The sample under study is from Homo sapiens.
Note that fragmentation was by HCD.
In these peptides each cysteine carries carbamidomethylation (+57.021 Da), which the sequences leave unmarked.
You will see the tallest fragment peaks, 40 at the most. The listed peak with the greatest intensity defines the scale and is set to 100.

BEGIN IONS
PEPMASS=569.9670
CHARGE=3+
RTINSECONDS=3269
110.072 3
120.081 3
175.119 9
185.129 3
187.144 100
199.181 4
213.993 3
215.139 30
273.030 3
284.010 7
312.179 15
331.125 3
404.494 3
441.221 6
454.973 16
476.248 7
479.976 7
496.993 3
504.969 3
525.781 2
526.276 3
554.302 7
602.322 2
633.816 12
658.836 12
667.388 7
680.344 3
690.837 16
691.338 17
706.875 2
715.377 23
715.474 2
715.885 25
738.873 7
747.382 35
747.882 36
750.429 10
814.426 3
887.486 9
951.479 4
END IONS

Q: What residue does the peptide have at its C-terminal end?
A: Arginine (R)

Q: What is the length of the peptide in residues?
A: 14 residues in total.

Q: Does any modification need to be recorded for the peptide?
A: Yes. Present: oxidation on M9.

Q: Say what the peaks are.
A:
- 110.072: imm(H)
- 175.119: y_1
- 187.144: a_2
- 215.139: b_2
- 312.179: y_2
- 331.125: internal NSE
- 441.221: y_3
- 476.248: y_7²⁺
- 525.781: y_8²⁺
- 554.302: y_4
- 633.816: y_10²⁺
- 658.836: y_11-CH4SO²⁺
- 667.388: y_5
- 690.837: y_11²⁺
- 691.338: y_11²⁺+i
- 715.377: y_12-CH4SO²⁺
- 715.885: y_12-CH4SO²⁺+i
- 738.873: y_12-NH3²⁺
- 747.382: y_12²⁺
- 747.882: y_12²⁺+i
- 750.429: y_6-CH4SO
- 814.426: y_6
- 887.486: y_7-CH4SO
- 951.479: y_7

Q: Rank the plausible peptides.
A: TLLNSEVHM(ox)LLEHR
Est. probability: 99%
Other contenders: -